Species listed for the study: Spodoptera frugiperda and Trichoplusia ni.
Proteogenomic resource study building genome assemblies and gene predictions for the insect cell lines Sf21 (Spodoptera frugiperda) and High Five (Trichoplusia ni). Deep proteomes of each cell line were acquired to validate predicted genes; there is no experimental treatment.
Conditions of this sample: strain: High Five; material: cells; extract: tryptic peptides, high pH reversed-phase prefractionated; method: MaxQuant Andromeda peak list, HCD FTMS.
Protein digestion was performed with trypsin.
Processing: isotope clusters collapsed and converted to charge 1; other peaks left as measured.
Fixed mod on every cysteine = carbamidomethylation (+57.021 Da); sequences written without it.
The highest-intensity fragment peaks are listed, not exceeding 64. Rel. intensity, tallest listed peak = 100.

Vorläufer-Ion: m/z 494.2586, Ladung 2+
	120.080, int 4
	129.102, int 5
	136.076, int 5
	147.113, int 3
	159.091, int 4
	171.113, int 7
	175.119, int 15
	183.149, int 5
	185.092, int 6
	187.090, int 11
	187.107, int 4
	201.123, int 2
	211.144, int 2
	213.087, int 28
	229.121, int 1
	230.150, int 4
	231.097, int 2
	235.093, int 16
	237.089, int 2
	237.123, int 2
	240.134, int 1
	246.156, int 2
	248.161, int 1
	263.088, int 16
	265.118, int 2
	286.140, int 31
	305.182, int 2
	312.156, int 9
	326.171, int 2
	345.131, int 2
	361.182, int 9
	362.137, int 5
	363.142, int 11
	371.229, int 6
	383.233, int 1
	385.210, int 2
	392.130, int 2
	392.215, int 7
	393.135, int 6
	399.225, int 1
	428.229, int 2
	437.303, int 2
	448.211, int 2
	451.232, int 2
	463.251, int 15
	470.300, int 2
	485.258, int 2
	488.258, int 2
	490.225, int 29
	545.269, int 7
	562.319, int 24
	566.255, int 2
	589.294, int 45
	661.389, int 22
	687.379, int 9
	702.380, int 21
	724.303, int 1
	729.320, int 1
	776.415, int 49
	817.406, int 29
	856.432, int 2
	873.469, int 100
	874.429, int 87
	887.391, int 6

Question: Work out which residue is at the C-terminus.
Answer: Arginine [R].

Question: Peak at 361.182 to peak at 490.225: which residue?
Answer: A residue mass of 129.043, that of glutamate (E), matches the observed gap of 129.043.

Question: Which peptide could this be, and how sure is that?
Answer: IGDLVEADR, probability 0.99

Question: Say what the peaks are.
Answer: y_1 at 175.119; y_3 at 361.182; y_4 at 490.225; y_5 at 589.294; y_6 at 702.380; y_7 at 817.406; y_8 at 874.429; b_2 at 171.113; b_3 at 286.140; b_4 at 399.225; a_4 at 371.229; parent-H2O 2+ at 485.258; int(GDLV) at 385.210

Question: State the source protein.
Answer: Cytochrome b5 (LOC113493705, A0A7E5VGQ9, Trichoplusia ni), residues 77 to 85.

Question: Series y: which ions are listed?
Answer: y1, y3, y4, y5, y6, y7 and y8.